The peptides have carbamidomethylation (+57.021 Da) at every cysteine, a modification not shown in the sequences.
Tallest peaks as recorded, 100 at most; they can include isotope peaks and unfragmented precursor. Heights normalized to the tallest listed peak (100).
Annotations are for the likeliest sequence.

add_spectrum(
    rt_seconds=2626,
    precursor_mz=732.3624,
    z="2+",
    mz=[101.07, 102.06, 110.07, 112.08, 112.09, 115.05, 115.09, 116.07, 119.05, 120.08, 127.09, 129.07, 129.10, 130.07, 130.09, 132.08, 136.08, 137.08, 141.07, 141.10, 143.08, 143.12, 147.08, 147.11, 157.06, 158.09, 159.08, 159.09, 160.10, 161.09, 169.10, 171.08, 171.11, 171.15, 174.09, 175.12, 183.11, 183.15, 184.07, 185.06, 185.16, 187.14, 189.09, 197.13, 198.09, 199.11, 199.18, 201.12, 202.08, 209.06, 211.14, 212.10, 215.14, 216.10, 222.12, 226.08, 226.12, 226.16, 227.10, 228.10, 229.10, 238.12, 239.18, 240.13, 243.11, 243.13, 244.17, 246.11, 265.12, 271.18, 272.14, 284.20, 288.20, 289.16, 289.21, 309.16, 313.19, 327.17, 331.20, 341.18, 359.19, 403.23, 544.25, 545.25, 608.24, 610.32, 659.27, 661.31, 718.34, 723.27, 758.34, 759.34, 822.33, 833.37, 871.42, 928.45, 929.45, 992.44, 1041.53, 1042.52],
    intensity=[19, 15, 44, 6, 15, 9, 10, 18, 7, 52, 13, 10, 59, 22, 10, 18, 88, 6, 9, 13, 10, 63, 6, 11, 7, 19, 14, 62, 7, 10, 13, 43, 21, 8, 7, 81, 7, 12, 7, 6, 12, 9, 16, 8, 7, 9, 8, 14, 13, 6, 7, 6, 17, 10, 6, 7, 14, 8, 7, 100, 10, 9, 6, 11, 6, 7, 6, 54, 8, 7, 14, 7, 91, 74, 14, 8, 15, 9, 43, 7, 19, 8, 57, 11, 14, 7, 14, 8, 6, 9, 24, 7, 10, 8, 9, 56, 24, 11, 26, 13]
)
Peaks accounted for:
112.09: imm R-NH3
158.09: y(1)-NH3
161.09: a(2)
171.08: b(2)-H2O
175.12: y(1)
189.09: b(2)
228.10: b(3)-H2O
229.10: b(3)-H2O 13C
246.11: b(3)
272.14: y(2)-NH3
284.20: int. GII
289.16: y(2)
331.20: a(4)
341.18: b(4)-H2O
359.19: b(4)
544.25: y(5)-CH4SO
545.25: y(5)-CH4SO 13C
608.24: y(5)
659.27: y(6)-CH4SO
723.27: y(6)
758.34: y(7)-CH4SO
759.34: y(7)-CH4SO 13C
822.33: y(7)
928.45: y(9)-CH4SO
929.45: y(9)-CH4SO 13C
992.44: y(9)
1041.53: y(10)-CH4SO
Best hit: STGIIGIVN(deam)GM(ox)DNR, probability 99%
Matched intensity: 41%
Backbone bonds with an ion: 9 of 13
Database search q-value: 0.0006
Observed mass: 1462.710 Da
Residues the ladder does not order: S1-T2, G6-I7, G10-D12

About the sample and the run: The proteins underwent trypsin digestion. Method used for fragmentation: HCD.